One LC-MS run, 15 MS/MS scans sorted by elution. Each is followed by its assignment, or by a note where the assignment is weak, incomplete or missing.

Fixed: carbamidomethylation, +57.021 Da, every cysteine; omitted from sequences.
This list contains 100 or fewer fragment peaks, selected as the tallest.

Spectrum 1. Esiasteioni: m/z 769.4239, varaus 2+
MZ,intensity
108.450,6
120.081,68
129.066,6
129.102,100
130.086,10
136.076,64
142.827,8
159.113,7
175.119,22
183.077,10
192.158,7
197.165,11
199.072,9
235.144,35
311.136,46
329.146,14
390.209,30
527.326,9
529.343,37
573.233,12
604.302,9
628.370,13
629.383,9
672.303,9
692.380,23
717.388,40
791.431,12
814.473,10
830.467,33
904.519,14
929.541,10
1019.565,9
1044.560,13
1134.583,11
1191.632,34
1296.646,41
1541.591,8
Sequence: KLYNDLFDGAIIR
Conf.: 0.50
Not ruled out: KLYNDLFDGALIR (0.50)
I/L variants: identical fragment masses.
Fragment matches for the first candidate: imm F (120.081) | imm Y (136.076) | y11 (1296.646) | y5 (529.343) | y1 (175.119) | y8 (904.519) | y7 (791.431) | y9 (1019.565)

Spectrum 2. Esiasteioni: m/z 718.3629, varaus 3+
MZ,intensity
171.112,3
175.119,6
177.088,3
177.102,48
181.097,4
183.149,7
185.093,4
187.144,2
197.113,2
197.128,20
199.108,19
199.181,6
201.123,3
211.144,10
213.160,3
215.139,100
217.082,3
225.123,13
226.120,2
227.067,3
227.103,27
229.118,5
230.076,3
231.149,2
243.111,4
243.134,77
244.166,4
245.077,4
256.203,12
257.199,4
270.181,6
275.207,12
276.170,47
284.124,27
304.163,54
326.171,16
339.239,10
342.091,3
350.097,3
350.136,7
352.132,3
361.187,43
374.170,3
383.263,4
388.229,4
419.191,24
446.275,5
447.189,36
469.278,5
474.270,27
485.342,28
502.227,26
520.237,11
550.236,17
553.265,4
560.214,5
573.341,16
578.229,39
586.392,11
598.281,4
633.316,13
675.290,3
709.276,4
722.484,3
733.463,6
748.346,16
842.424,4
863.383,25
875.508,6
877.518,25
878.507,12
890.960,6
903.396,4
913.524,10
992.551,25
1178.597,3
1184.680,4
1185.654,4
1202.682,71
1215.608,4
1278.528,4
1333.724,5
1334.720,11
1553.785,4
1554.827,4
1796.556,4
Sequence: ELMPEGYMPLDGSFTPIKK
Conf.: 0.99
Not ruled out: -
Elemental formula: C98H153N21O29S2
Mass error: +3.9 ppm
Matched intensity: 45%
Cleavages seen: 11 of 18
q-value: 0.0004
Protein: DNA-directed RNA polymerase subunit alpha (rpoA, P56001)
Position in protein: 167-185
Order not shown by the fragments: E1-L2, P4-E5, G6-Y7, P9-L10, G12-S13, P16-I17
Fragment matches: a2 (215.139) | b2 (243.134) | y11 (1202.682) | int. PEGYM (578.229) | int. PEGY (447.189) | y4 (485.342) | int. PEG (284.124) | y8 (877.518) | y9 (992.551) | int. PLD (326.171) | b2-H2O (225.123) | y2 (275.207) | y5 (586.392) | int. PIK (339.239) | int. EGY (350.136) | y6 (733.463) | y12 (1333.724) | y14 (1553.785) | y2-H2O (257.199) | y11-NH3 (1185.654) | y11-H2O (1184.680) | int. GYM (352.132) | b3 (374.170)

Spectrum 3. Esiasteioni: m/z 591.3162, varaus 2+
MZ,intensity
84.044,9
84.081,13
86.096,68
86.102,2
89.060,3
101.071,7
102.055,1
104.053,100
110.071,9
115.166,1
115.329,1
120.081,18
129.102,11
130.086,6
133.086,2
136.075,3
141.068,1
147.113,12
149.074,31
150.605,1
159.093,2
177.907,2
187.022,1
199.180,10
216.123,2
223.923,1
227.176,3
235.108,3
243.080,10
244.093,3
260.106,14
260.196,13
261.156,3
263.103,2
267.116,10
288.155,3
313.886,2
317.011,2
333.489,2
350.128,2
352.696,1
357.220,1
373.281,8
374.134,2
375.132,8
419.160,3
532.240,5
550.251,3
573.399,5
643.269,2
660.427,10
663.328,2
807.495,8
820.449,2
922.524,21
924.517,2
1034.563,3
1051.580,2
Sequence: MQDFSSLLLK
Conf.: 0.99
Not ruled out: -
Elemental formula: C53H88N12O16S
Mass error: +1.4 ppm
Matched intensity: 76%
Cleavages seen: 7 of 9
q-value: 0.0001
Protein: Glycine--tRNA ligase alpha subunit (glyQ, P56453)
Position in protein: 1-10
Order not shown by the fragments: M1-Q2, S6-L7
Fragment matches: imm M (104.053) | imm L/I (86.096) | y8 (922.524) | imm F (120.081) | b2 (260.106) | imm K-NH3 (84.081) | y2 (260.196) | y1 (147.113) | y1-H2O (129.102) | b2-NH3 (243.080) | int. LL-CO (199.180) | y6 (660.427) | imm Q-NH3 (84.044) | y7 (807.495) | b3 (375.132) | y3 (373.281) | imm Q (101.071) | y1-NH3 (130.086) | y5 (573.399) | int. FS (235.108) | int. SSL (288.155) | int. QD (244.093) | int. LL (227.176) | int. DF (263.103)

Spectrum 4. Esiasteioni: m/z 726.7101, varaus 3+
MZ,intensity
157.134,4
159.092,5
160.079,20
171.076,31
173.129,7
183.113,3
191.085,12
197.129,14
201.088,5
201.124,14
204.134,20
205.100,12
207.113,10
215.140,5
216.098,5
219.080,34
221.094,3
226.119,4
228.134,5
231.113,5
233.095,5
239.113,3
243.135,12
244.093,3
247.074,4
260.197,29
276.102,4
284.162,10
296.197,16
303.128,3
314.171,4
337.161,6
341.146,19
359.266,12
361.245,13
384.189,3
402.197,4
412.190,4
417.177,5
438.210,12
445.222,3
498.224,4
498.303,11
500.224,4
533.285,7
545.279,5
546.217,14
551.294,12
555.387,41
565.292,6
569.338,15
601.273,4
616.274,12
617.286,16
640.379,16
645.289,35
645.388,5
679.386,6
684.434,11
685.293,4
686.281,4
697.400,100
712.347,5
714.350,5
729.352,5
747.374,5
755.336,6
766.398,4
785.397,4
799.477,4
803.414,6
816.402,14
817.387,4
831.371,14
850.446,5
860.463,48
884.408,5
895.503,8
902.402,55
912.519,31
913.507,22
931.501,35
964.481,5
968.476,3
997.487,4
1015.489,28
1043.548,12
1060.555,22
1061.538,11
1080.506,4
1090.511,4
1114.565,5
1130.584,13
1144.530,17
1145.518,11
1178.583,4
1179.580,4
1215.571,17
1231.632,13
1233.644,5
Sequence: MTNSSLLSITSMNNEPVVIK
Conf.: 0.99
Not ruled out: -
Elemental formula: C92H160N24O32S2
Mass error: +0.6 ppm
Matched intensity: 19%
Cleavages seen: 10 of 19
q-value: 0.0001
Protein: Uncharacterized protein (F7218_00500, A0A7K1NY78)
Position in protein: 39-58
Order not shown by the fragments: M1-T2, N3-L7, S8-I9, P16-V17, I19-K20
Fragment matches: y5 (555.387) | y8 (912.519) | y2 (260.197) | b8-H2O (816.402) | y10 (1130.584) | y11 (1231.632) | y3 (359.266) | a2 (205.100) | b6-H2O (616.274) | y9 (1043.548) | y6 (684.434) | y8-NH3 (895.503) | b2 (233.095) | b7-H2O (729.352) | b7 (747.374) | b8-NH3 (817.387)

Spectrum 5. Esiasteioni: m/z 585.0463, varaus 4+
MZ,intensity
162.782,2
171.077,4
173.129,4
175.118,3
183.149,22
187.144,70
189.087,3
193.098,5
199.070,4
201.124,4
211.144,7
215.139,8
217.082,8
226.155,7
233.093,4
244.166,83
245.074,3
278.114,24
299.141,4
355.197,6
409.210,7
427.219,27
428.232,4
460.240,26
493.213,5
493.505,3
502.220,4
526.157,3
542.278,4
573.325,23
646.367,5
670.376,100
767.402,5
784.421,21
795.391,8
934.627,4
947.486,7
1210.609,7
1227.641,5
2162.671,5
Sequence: RRDGGWIESIGYYNPLSEPK
Conf.: 0.90
Not ruled out: -
Elemental formula: C105H157N29O32
Mass error: +0.5 ppm
Matched intensity: 73%
Cleavages seen: 9 of 19
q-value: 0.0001
Protein: Small ribosomal subunit protein bS16 (rpsP, P56023)
Position in protein: 27-46
Order not shown by the fragments: R1-D3, W6-G11, S17-E18, P19-K20
Fragment matches: y6 (670.376) | y2 (244.166) | int. PLSE (427.219) | y4 (460.240) | int. YN (278.114) | y5 (573.325) | int. PL-CO (183.149) | y7 (784.421) | int. ES (217.082) | int. PL (211.144) | b11-NH3 (1210.609) | y2-H2O (226.155) | y8 (947.486) | y3-H2O (355.197) | y7-NH3 (767.402) | b11 (1227.641) | b3 (428.232) | b5 (542.278) | int. SI-CO (173.129) | int. SI (201.124) | int. ES-H2O (199.070) | int. ES-CO (189.087)

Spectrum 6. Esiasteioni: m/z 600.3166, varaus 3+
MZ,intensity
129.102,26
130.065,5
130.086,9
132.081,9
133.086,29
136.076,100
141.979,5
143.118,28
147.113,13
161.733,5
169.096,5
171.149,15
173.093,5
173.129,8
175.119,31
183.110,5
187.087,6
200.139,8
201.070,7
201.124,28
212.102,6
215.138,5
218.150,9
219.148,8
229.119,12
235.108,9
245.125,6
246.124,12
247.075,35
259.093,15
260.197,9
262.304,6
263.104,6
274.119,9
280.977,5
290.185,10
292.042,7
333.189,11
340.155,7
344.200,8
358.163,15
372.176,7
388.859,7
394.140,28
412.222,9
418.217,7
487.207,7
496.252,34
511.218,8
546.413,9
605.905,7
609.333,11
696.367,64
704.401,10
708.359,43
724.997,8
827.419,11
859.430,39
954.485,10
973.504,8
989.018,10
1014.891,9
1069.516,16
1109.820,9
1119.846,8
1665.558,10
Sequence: LSQSPSLNLYSLYASR
Conf.: 0.99
Not ruled out: -
Elemental formula: C80H127N21O26
Mass error: +1.0 ppm
Matched intensity: 38%
Cleavages seen: 8 of 15
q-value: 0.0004
Order not shown by the fragments: L1-S2, Q3-N8, A14-S15
Fragment matches: imm Y (136.076) | y6 (696.367) | y7 (859.430) | y4 (496.252) | y1 (175.119) | b2 (201.124) | b8 (827.419) | y3 (333.189) | y5 (609.333) | int. PSLN (412.222) | a2 (173.129) | y2-NH3 (245.125) | b2-H2O (183.110)

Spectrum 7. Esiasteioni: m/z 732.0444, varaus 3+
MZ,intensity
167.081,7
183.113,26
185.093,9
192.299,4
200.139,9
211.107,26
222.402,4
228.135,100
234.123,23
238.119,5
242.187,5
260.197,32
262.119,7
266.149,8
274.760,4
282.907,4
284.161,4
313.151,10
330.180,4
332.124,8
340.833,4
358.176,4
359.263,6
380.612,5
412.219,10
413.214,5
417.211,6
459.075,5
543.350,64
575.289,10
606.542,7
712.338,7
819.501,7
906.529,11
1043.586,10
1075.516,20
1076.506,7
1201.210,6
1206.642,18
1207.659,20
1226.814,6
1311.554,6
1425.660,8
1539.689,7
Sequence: INFSDPSAGVYHSYIPSVLK
Conf.: 0.90
Not ruled out: -
Elemental formula: C102H152N24O30
Mass error: +0.3 ppm
Matched intensity: 66%
Cleavages seen: 8 of 19
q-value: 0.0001
Order not shown by the fragments: I1-N2, F3-V10, Y14-I15, P16-S17, L19-K20
Fragment matches: b2 (228.135) | y5 (543.350) | y2 (260.197) | b2-NH3 (211.107) | int. NF-CO (234.123) | y10 (1206.642) | y8 (906.529) | int. PSAG (313.151) | y9 (1043.586) | int. PSAGV (412.219) | int. PS (185.093) | a2 (200.139) | int. PSV-H2O (266.149) | int. PS-H2O (167.081) | y7 (819.501) | int. NF (262.119) | y3 (359.263) | y2-H2O (242.187) | int. PSV (284.161) | b3-NH3 (358.176)

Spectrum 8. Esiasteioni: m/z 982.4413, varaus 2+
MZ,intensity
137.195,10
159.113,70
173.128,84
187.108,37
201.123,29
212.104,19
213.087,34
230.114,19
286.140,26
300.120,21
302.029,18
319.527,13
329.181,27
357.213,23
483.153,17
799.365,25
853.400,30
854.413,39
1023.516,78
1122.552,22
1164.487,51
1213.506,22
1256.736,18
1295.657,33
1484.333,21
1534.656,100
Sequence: SLQTPDSAFSMDFNEFK
Conf.: 0.90
Not ruled out: -
Elemental formula: C87H126N20O30S
Mass error: +0.6 ppm
Matched intensity: 38%
Cleavages seen: 5 of 16
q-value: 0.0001
Order not shown by the fragments: S1-L2, P5-A8, F9-M11, D12-K17
Fragment matches: y13 (1534.656) | a2 (173.128) | y9 (1164.487) | b2 (201.123) | b3 (329.181) | y6 (799.365) | int. PDS (300.120)

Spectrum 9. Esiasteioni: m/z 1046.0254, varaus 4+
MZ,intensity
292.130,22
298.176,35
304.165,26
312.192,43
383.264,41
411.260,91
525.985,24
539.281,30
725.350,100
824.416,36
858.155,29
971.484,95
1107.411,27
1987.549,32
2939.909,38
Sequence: VPTIVNQDGFLCSHTVQNVRPLSDAVAYQFVGEYQTK
Conf.: 0.60
Not ruled out: another sequence or form (0.40)
Fragment matches: y6 (725.350) | y8 (971.484) | b4 (411.260) | int. PTI (312.192) | a4 (383.264) | y7 (824.416) | b3 (298.176) | y4 (539.281) | int. FVG (304.165) | int. YQ (292.130)

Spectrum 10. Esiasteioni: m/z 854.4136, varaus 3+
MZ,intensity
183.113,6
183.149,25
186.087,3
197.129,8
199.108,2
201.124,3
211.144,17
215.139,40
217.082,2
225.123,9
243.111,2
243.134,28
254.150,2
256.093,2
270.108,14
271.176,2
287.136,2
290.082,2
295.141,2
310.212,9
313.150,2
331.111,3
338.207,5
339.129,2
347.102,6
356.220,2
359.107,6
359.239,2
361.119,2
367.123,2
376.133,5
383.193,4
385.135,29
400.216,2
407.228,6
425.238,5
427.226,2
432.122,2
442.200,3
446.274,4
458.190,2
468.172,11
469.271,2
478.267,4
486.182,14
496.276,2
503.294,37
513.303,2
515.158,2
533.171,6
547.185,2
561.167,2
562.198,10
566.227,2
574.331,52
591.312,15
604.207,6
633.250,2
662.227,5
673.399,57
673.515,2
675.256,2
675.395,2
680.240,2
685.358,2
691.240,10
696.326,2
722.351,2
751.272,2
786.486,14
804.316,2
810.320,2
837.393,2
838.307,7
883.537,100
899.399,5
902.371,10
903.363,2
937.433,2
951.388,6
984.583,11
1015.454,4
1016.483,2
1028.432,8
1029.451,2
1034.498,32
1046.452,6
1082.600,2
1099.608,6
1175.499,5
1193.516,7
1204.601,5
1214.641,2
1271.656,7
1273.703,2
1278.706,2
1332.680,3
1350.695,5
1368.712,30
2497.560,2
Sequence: DACEAGANIIITGAGLPTNMPEFAK
Conf.: 0.90
Not ruled out: -
Elemental formula: C110H177N29O37S2
Mass error: -4.4 ppm
Matched intensity: 12%
Cleavages seen: 12 of 24
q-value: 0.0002
Order not shown by the fragments: D1-C3, E4-A5, A7-I9, I11-T12, G13-A14, G15-L16, T18-N19, P21-E22, F23-K25
Fragment matches: y9 (1034.498) | y5 (591.312) | b9 (902.371) | y3(2+) (183.113) | b6 (604.207) | b3 (347.102) | y11 (1204.601) | b10 (1015.454) | y13 (1332.680) | y2-NH3 (201.124) | y6 (722.351) | b5 (547.185) | y8 (937.433) | y9-H2O (1016.483)

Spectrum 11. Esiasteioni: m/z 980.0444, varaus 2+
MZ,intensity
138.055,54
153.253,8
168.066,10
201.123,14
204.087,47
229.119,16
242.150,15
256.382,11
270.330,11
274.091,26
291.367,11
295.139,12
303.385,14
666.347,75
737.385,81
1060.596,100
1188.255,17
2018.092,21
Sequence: DLLQTTNLPLIAPSTSFK
Conf.: 0.60
Not ruled out: another sequence or form (0.40)
Fragment matches: y10 (1060.596) | y7 (737.385) | y6 (666.347) | b2 (229.119) | int. LQ (242.150) | a2 (201.123)

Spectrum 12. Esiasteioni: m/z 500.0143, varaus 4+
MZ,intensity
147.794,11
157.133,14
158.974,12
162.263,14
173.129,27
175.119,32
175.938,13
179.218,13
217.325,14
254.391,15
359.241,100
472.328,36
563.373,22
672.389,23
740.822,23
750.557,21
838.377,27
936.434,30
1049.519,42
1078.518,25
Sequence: SISRDYDVLFEEAIALR
Conf.: 0.90
Not ruled out: -
Elemental formula: C89H141N23O29
Mass error: +0.8 ppm
Matched intensity: 52%
Cleavages seen: 5 of 16
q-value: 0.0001
Protein: Alkyl hydroperoxide reductase C (ahpC, P21762)
Position in protein: 108-124
Order not shown by the fragments: S1-V8, F10-A13, A15-L16
Fragment matches: y3 (359.241) | b9 (1049.519) | y4 (472.328) | y1 (175.119) | b8 (936.434) | a2 (173.129)

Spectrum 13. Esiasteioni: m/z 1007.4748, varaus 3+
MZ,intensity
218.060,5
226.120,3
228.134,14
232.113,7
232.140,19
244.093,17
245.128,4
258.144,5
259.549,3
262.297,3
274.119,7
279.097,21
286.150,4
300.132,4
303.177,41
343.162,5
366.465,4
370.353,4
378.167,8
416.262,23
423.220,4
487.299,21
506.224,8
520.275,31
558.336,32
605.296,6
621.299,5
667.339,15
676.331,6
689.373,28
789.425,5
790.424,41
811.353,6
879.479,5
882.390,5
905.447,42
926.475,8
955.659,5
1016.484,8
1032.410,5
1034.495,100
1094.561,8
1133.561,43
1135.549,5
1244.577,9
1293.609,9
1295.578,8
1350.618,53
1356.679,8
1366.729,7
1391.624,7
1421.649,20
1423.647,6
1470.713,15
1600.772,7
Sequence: YDVQVAIHTDTLNEAGCVEDTMAAIAGR
Conf.: 0.99
Not ruled out: -
Elemental formula: C126H202N36O46S2
Mass error: +0.3 ppm
Matched intensity: 76%
Cleavages seen: 21 of 27
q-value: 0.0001
Protein: Urease subunit beta (ureB, P69996)
Position in protein: 241-268
Order not shown by the fragments: Y1-D2, I7-H8, T9-L12, G16-C17
Fragment matches: y10 (1034.495) | y13 (1350.618) | y11 (1133.561) | y9 (905.447) | y8 (790.424) | y3 (303.177) | y6 (558.336) | y7 (689.373) | y4 (416.262) | y5 (487.299) | b2 (279.097) | y14 (1421.649) | y2 (232.140) | int. NE (244.093) | b13 (1470.713) | int. VQ (228.134) | y10-H2O (1016.484) | b12 (1356.679) | b4 (506.224) | b8 (926.475) | b3 (378.167) | b6 (676.331) | b27(2+) (1423.647) | b5 (605.296) | int. GC (218.060) | int. DVQ (343.162) | y3-NH3 (286.150)

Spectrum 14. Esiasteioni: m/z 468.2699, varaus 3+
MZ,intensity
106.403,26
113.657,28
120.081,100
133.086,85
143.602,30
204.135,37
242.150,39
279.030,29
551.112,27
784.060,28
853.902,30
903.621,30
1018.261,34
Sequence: LQIEFDLNLLGK
Conf.: 0.60
Not ruled out: another sequence or form (0.40)
Fragment matches: imm F (120.081) | b2 (242.150) | y2 (204.135)

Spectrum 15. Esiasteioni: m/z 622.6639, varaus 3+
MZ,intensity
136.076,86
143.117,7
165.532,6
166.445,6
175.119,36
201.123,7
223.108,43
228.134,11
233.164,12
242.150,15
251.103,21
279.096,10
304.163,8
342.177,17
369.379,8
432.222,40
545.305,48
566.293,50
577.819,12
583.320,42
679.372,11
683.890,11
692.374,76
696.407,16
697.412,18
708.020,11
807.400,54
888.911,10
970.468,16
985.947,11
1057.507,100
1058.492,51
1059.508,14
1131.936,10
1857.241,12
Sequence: LQLNNLLSYDFIQER
Conf.: 0.99
Not ruled out: -
Elemental formula: C84H132N22O26
Mass error: +0.8 ppm
Matched intensity: 78%
Cleavages seen: 11 of 14
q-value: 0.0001
Protein: Carbonic anhydrase (cynT, Q9ZN54)
Position in protein: 161-175
Order not shown by the fragments: L1-Q2, L3-N5
Fragment matches: y8 (1057.507) | imm Y (136.076) | y5 (692.374) | y6 (807.400) | b5-NH3 (566.293) | y4 (545.305) | int. SY-CO (223.108) | b5 (583.320) | y3 (432.222) | y1 (175.119) | int. SY (251.103) | int. LNN (342.177) | y7 (970.468) | b6 (696.407) | b2 (242.150) | int. LN (228.134) | b6-NH3 (679.372) | int. YD (279.096) | y2 (304.163) | int. LS (201.123)

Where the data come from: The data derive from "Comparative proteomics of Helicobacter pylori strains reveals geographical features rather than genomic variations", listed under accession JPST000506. Experimental condition: organism: Helicobacter pylori. The peptides result from digestion with trypsin.